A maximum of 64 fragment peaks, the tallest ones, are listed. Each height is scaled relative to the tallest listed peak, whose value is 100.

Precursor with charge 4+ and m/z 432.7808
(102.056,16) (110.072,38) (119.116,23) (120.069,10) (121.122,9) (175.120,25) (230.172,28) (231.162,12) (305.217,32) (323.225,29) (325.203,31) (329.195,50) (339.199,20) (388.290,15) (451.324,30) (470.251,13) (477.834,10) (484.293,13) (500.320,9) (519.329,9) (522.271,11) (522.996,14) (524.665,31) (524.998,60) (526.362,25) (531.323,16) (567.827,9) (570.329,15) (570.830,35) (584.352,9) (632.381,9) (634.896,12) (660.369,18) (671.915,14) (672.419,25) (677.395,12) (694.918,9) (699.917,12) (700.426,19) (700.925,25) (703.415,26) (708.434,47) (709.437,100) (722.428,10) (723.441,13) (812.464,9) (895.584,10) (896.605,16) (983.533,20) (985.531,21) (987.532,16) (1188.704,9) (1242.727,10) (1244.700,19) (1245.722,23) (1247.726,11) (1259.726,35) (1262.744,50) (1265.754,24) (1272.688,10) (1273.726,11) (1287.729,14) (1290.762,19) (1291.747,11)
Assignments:
451.324: y1 +K[TMTpro]
477.834: y3(2+) +AK[TMTpro]
526.362: y4(2+) +P
231.162: b1(2+) +[TMTpro]-R
677.395: b3 +SE
339.199: b3(2+)
531.323: b2-NH3
660.369: b3-NH3
102.056: immonium E
305.217: tag ion
Call: [TMTpro]-RSEPAK[TMTpro]K[TMTpro]
Estimated confidence: highly likely, 90%
Modified residues: a TMTpro tag on the N-terminus, a TMTpro tag on K6 and a TMTpro tag on K7 | Formula: C58[13C]21H137N15[15N]6O20 | Calculated monoisotopic mass: 1727.0875 Da | Error: +3.8 ppm | Matched intensity: 14% | Cleavages seen: 4 of 6 | Organism: Mus musculus | Measured neutral mass: 1727.094 Da

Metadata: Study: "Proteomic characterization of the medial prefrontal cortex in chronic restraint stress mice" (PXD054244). This one is from Mus musculus. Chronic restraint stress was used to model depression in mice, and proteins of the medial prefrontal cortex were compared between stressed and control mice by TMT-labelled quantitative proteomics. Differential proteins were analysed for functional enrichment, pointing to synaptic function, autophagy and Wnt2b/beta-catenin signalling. Recorded for this sample: material: medial prefrontal cortex. Protein digestion was performed with trypsin. Measured on Orbitrap Fusion Lumos.